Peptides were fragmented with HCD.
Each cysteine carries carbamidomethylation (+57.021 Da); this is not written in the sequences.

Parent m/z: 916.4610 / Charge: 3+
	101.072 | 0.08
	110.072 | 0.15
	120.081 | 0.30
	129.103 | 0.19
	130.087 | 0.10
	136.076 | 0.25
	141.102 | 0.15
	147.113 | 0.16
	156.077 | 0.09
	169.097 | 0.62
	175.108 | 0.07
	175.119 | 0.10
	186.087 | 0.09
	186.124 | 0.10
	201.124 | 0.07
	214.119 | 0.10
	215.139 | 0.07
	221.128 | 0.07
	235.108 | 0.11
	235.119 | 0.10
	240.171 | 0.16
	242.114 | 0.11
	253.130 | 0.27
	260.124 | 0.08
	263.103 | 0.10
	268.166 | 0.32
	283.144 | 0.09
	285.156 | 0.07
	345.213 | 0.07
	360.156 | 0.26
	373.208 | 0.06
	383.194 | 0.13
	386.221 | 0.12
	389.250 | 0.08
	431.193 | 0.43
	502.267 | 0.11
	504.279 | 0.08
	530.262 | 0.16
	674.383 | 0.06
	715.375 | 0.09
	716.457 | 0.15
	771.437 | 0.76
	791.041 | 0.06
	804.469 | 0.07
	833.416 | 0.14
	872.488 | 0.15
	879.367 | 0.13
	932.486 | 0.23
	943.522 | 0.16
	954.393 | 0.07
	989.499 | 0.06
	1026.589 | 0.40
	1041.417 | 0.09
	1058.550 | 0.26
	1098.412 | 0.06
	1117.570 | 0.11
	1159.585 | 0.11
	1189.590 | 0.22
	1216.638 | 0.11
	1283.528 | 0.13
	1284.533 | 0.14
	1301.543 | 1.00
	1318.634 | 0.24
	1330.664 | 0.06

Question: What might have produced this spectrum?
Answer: KEFSNQVVGQVNVEMDATPGIDLTR (very strong, 99%)

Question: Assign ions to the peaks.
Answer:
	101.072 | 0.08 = Imm-Q
	110.072 | 0.15 = unknown
	120.081 | 0.30 = Imm-F
	129.103 | 0.19 = unknown
	130.087 | 0.10 = unknown
	136.076 | 0.25 = unknown
	141.102 | 0.15 = unknown
	147.113 | 0.16 = unknown
	156.077 | 0.09 = unknown
	169.097 | 0.62 = unknown
	175.108 | 0.07 = unknown
	175.119 | 0.10 = y(1)
	186.087 | 0.09 = unknown
	186.124 | 0.10 = y(3)-H2O++
	201.124 | 0.07 = unknown
	214.119 | 0.10 = unknown
	215.139 | 0.07 = unknown
	221.128 | 0.07 = unknown
	235.108 | 0.11 = unknown
	235.119 | 0.10 = unknown
	240.171 | 0.16 = unknown
	242.114 | 0.11 = unknown
	253.130 | 0.27 = unknown
	260.124 | 0.08 = unknown
	263.103 | 0.10 = unknown
	268.166 | 0.32 = int PGI
	283.144 | 0.09 = unknown
	285.156 | 0.07 = int VGQ
	345.213 | 0.07 = unknown
	360.156 | 0.26 = unknown
	373.208 | 0.06 = unknown
	383.194 | 0.13 = int PGID
	386.221 | 0.12 = y(7)++
	389.250 | 0.08 = y(3)
	431.193 | 0.43 = unknown
	502.267 | 0.11 = unknown
	504.279 | 0.08 = y(4)
	530.262 | 0.16 = unknown
	674.383 | 0.06 = y(6)
	715.375 | 0.09 = b(13)++
	716.457 | 0.15 = unknown
	771.437 | 0.76 = y(7)
	791.041 | 0.06 = unknown
	804.469 | 0.07 = unknown
	833.416 | 0.14 = b(7)
	872.488 | 0.15 = y(8)
	879.367 | 0.13 = unknown
	932.486 | 0.23 = b(8)
	943.522 | 0.16 = y(9)
	954.393 | 0.07 = unknown
	989.499 | 0.06 = b(9)
	1026.589 | 0.40 = unknown
	1041.417 | 0.09 = unknown
	1058.550 | 0.26 = y(10)
	1098.412 | 0.06 = unknown
	1117.570 | 0.11 = b(10)
	1159.585 | 0.11 = unknown
	1189.590 | 0.22 = y(11)
	1216.638 | 0.11 = b(11)
	1283.528 | 0.13 = unknown
	1284.533 | 0.14 = unknown
	1301.543 | 1.00 = unknown
	1318.634 | 0.24 = y(12)
	1330.664 | 0.06 = b(12)